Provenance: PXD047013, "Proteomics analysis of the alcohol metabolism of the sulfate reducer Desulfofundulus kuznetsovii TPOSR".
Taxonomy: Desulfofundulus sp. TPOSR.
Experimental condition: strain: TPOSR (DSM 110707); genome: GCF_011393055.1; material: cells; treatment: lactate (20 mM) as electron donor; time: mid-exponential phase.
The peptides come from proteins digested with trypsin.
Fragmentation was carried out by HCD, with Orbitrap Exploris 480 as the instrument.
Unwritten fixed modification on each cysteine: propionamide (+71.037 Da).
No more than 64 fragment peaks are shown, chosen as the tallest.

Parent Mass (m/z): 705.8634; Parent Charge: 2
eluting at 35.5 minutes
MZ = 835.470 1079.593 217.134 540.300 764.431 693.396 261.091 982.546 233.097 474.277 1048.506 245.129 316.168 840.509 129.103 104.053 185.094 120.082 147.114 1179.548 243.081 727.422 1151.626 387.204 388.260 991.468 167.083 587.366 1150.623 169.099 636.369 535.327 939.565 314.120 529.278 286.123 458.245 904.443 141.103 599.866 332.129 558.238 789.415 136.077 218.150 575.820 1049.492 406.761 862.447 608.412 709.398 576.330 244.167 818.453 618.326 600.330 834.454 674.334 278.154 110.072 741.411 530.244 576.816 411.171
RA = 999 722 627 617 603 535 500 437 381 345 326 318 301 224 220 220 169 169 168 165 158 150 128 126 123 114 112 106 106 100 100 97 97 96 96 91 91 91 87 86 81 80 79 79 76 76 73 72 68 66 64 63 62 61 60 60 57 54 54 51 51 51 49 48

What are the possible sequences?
{"EMAPFAAGTFGLAK": 0.99}

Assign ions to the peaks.
- imm M, 104.053
- imm F, 120.082
- y1-H2O, 129.103
- int AP-CO, 141.103
- y1, 147.114
- int AP, 169.099
- int PF-CO, 217.134
- y2, 218.150
- a2, 233.097
- b2-H2O, 243.081
- int PF, 245.129
- b2, 261.091
- b3-H2O, 314.120
- int APF, 316.168
- b3, 332.129
- int APFA, 387.204
- y4, 388.260
- b4-H2O, 411.171
- y5, 535.327
- y11++, 540.300
- b5-H2O, 558.238
- y12++, 575.820
- y6, 636.369
- y7, 693.396
- y8, 764.431
- y9-NH3, 818.453
- y9, 835.470
- y10, 982.546
- y11, 1079.593
- y12, 1150.623
- y12 isotope, 1151.626